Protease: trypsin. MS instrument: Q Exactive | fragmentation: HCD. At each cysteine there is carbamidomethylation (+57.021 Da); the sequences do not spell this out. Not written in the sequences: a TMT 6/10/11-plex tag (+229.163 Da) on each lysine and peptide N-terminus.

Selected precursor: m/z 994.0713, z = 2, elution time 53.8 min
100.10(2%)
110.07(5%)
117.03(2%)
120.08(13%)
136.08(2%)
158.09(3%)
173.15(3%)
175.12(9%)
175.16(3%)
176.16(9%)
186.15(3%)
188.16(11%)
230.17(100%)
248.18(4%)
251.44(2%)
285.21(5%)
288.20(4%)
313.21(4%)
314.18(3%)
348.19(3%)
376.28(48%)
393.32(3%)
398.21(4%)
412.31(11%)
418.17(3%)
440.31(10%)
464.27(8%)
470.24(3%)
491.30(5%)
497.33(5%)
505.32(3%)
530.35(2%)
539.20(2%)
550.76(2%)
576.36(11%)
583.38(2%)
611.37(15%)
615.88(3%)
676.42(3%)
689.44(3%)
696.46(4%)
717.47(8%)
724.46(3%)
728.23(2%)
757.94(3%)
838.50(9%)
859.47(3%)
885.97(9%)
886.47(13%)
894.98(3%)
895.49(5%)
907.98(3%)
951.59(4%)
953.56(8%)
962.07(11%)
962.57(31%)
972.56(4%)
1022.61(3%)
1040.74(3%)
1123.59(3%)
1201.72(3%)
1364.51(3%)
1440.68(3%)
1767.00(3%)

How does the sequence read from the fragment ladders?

Precursor m/z 994.0713 at 2+ works out to 1986.128 Da neutral mass.

We read the y series from the C-terminus, starting from water plus a proton (19.018):
y1 376.28: +357.26 = K(+229.16)
y2 505.32: +129.04 = E
y3 576.36: +71.04 = A
y4 689.44: +113.08 = L/I
Spacing between the final y ion and MH+: 1297.70 = unidentified residues

Here is the b series, read from the N-terminus and starting from a proton (1.007):
b2 440.31: +439.30 = possibly L/I + P, after taking off the terminal +229.16
b3 497.33: +57.02 = G
b4 611.37: +114.04 = N
b5 724.46: +113.09 = L/I
b6 838.50: +114.04 = N
b7 951.59: +113.09 = L/I
b8 1022.61: +71.02 = A

b 1022.61 plus y 689.44 differs from the neutral mass plus two protons by 276.09 = possibly E + F, or E + M(+15.99)

What the steps support is {439.30}GNLNLA{276.09}LAEK; they leave the rest open. Any L could be I.

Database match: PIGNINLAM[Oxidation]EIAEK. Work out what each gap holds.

The gap of 439.30 is [TMT6plex]-PI, calculated 439.300.
The gap of 276.09 is M[Oxidation]E, calculated 276.078.
Peptide mass: 1986.123 Da (calculated).

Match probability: 99%
Labelled peaks: 376.28 -> y(1) +K, 505.32 -> y(2) +E, 576.36 -> y(3) +A, 689.44 -> y(4) +I, 440.31 -> b(2) +PI, 497.33 -> b(3) +G, 611.37 -> b(4) +N, 724.46 -> b(5) +I, 838.50 -> b(6) +N, 951.59 -> b(7) +L, 1022.61 -> b(8) +A, 972.56 -> y(7)-CH4SO, 412.31 -> a(2), 583.38 -> a(4), 696.46 -> a(5), 962.07 -> precursor-CH4SO²⁺, 230.17 -> intact tag